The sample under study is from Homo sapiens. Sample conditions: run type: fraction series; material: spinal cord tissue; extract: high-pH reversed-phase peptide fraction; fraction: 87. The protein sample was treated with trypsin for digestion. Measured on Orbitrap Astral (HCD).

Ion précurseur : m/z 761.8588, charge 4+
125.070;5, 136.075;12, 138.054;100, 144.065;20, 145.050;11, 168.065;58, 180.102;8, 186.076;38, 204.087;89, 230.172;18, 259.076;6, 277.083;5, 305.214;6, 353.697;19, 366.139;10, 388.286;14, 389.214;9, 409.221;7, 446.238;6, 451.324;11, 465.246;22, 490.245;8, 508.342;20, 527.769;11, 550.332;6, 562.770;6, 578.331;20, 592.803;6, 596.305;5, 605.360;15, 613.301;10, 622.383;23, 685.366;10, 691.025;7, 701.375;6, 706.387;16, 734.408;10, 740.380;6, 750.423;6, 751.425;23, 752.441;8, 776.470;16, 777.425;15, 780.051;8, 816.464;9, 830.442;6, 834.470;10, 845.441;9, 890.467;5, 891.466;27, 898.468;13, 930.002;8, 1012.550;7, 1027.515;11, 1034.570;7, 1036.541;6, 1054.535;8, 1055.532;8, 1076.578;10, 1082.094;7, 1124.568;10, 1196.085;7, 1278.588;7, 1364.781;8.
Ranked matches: no peptide assigned
Observed mass: 3043.406 Da